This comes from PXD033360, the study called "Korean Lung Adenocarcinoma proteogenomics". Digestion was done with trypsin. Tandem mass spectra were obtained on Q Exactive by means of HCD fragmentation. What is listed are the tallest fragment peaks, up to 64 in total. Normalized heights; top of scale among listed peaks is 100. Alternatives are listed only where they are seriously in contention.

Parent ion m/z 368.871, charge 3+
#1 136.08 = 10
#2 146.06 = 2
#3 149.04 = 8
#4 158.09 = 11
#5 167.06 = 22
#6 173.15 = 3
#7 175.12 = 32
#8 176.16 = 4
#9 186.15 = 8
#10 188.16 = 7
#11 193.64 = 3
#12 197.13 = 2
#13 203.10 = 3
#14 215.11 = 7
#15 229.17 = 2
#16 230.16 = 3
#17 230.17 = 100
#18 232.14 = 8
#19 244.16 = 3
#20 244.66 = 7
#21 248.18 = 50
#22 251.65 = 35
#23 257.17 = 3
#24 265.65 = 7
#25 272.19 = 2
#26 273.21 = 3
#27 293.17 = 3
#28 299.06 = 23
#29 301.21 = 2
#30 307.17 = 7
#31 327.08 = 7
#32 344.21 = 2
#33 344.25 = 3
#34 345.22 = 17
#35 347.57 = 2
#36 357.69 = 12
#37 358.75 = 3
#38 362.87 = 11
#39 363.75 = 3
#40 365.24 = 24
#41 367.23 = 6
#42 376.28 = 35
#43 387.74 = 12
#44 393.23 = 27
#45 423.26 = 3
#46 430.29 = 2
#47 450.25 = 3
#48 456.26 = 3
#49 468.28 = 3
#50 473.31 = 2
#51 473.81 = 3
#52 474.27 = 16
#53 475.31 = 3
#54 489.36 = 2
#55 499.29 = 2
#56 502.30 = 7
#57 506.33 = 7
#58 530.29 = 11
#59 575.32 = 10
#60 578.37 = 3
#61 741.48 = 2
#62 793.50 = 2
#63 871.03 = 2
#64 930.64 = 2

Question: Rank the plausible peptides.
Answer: (+229.16)-YHTELGR, 99%

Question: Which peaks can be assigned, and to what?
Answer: 136.08 -> Y immonium, 158.09 -> y(1)-NH3, 175.12 -> y(1), 215.11 -> y(2)-NH3, 230.17 -> tag ion, 232.14 -> y(2), 265.65 -> b(2) 2+, 307.17 -> b(3)-H2O 2+, 345.22 -> y(3), 362.87 -> parent-H2O 3+, 365.24 -> a(1), 393.23 -> b(1), 456.26 -> y(4)-H2O, 474.27 -> y(4), 502.30 -> a(2), 530.29 -> b(2), 575.32 -> y(5)